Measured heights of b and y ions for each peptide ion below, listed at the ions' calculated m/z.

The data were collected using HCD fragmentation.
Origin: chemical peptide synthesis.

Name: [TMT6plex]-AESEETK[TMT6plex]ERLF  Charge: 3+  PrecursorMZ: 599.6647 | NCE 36
[166.086, 24] = y1 | [279.170, 13] = y2 | [301.207, 27] = b1 | [430.250, 54] = b2 | [435.271, 48] = y3 |
[461.290, 8] = y5++ | [511.813, 62] = y6++ | [517.282, 43] = b3 | [564.314, 13] = y4 | [576.335, 54] = y7++ |
[617.340, 75] = b7++ | [640.856, 6] = y8++ | [646.325, 90] = b4 | [681.861, 100] = b8++ | [684.372, 65] = y9++ |
[748.893, 54] = y10++ | [775.367, 57] = b5 | [876.415, 11] = b6 | [921.572, 3] = y5 | [1022.620, 8] = y6 |
[1151.662, 5] = y7 | [1280.705, 5] = y8 | [1367.737, 6] = y9

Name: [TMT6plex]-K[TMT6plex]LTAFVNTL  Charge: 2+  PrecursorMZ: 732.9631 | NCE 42
[132.102, 5] = y1 | [233.150, 14] = y2 | [436.802, 100] = b4++ | [510.336, 68] = b5++ | [559.871, 14] = b6++ |
[587.428, 14] = b1 | [616.892, 11] = b7++ | [700.512, 5] = b2 | [801.560, 8] = b3 | [872.597, 13] = b4 |
[1019.665, 9] = b5 | [1118.734, 2] = b6 | [1232.777, 1] = b7

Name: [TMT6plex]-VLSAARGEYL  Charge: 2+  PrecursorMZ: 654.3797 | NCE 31
[132.102, 6] = y1 | [295.165, 41] = y2 | [329.239, 100] = b1 | [414.269, 60] = b6++ | [442.323, 37] = b2 |
[442.779, 7] = b7++ | [507.301, 87] = b8++ | [529.355, 13] = b3 | [588.832, 41] = b9++ | [600.392, 16] = b4 |
[637.330, 3] = y5 | [671.429, 18] = b5 | [708.367, 3] = y6 | [779.405, 6] = y7 | [866.437, 20] = y8 |
[979.521, 41] = y9

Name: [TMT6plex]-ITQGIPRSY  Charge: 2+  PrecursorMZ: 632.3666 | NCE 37
[182.081, 4] = y1 | [269.113, 5] = y2 | [343.254, 30] = b1 | [425.214, 1] = y3 | [444.302, 11] = b2 |
[498.314, 24] = b7++ | [522.267, 30] = y4 | [541.830, 7] = b8++ | [572.361, 16] = b3 | [629.382, 100] = b4 |
[635.351, 4] = y5 | [692.373, 17] = y6 | [742.466, 65] = b5 | [820.431, 14] = y7 | [839.519, 3] = b6 |
[921.479, 69] = y8

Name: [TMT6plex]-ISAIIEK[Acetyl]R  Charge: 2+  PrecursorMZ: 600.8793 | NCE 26
[175.119, 22] = y1 | [343.254, 35] = b1 | [345.224, 100] = y2 | [430.286, 9] = b2 | [474.267, 4] = y3 |
[501.323, 8] = b3 | [513.823, 3] = b7++ | [614.407, 23] = b4 | [700.435, 6] = y5 | [727.492, 19] = b5 |
[771.472, 7] = y6 | [856.534, 68] = b6 | [858.504, 35] = y7 | [1026.640, 12] = b7